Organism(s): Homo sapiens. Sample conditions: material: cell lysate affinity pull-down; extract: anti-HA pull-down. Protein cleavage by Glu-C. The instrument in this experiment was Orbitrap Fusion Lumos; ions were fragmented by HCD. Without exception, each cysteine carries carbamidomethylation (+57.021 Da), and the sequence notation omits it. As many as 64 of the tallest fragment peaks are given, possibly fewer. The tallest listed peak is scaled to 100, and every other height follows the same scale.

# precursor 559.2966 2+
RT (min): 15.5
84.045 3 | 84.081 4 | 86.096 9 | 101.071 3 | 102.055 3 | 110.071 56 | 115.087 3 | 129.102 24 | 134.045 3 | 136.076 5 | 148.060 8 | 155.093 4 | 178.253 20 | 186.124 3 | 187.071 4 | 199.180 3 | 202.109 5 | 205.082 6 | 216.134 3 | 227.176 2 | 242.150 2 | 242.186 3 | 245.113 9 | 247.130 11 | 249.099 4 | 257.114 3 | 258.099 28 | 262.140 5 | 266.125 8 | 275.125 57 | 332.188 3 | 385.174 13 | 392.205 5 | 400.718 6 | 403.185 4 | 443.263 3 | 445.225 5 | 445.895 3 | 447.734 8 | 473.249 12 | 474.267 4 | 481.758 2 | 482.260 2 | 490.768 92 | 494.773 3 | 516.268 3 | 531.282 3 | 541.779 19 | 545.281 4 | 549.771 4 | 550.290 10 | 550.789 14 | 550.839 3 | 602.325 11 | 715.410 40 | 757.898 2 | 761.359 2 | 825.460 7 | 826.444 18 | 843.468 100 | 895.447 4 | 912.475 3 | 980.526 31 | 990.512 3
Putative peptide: HHQLQRIGE [firm, 99%]
Modified residues: none
Chemical formula: C47H76N18O14
Calculated monoisotopic mass: 1116.5788 Da
Error: -0.2 ppm
Matched intensity: 71%
Backbone bonds with an ion: 8 of 8
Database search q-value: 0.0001
Protein: Dehydrogenase/reductase SDR family member 2, mitochondrial (DHRS2, Q13268)
Residues: 239-247
Measured neutral mass: 1116.579 Da
Order not fixed by the main ion series: none
What each peak is: 843.468: y7, 490.768: y8^2+, 275.125: b2, 110.071: imm(H), 715.410: y6, 980.526: y8, 826.444: y7-NH3, 550.789: prec-NH3^2+, 385.174: b3-H2O, 247.130: a2, 602.325: y5, 550.290: prec-H2O^2+, 86.096: imm(L/I), 266.125: HQ internal, 148.060: y1, 825.460: y7-H2O, 400.718: b6^2+, 205.082: y2, 392.205: b6-NH3^2+, 474.267: y4, 187.071: y2-H2O, 403.185: b3, 257.114: b2-H2O, 102.055: imm(E), 516.268: b4, 84.045: imm(E-H2O), 101.071: imm(Q), 242.150: QL internal, 482.260: y8-H2O^2+ isotope, 481.758: y8-H2O^2+